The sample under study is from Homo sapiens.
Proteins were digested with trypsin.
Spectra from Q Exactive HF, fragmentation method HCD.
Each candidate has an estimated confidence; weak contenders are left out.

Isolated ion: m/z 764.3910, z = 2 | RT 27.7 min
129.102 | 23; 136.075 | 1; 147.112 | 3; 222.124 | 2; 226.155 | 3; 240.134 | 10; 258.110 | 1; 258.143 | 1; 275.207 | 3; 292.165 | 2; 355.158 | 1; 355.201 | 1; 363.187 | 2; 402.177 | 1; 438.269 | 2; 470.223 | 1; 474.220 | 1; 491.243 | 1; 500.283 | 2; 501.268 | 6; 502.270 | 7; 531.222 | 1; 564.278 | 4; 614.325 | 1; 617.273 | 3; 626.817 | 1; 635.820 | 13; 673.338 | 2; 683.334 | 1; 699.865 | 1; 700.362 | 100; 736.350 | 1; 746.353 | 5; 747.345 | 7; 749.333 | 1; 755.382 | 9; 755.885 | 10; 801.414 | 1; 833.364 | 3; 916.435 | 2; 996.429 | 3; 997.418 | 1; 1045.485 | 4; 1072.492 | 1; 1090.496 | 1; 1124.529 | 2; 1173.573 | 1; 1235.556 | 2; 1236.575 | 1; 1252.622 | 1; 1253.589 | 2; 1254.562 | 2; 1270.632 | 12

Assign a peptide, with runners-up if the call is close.
EKPKEDAYEYKK
Probability: 99%
Could also be: none

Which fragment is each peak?
y1-H2O = 129.102; imm Y = 136.075; y1 = 147.112; b2-H2O = 240.134; b2 = 258.143; y2 = 275.207; b3 = 355.201; y3 = 438.269; int PKED = 470.223; y10-H2O^2 = 626.817; y10^2 = 635.820; y11^2 = 699.865; precursor-H2O^2 = 755.382; precursor-NH3^2 = 755.885; y6 = 801.414; y7 = 916.435; y8 = 1045.485; b9-H2O = 1072.492; b9 = 1090.496; y9 = 1173.573; b10-H2O = 1235.556; y10-H2O = 1252.622; b10 = 1253.589; y10 = 1270.632

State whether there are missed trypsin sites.
Count: 2. Location: after K4 and K11.

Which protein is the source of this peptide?
U3 small nucleolar ribonucleoprotein protein MPP10 (MPHOSPH10, O00566), residues 445 to 456.

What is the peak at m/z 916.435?
m/z 916.435, ion y7, the last 7 residues (DAYEYKK), charge 1+.

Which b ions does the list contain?
b2, b3, b9 and b10.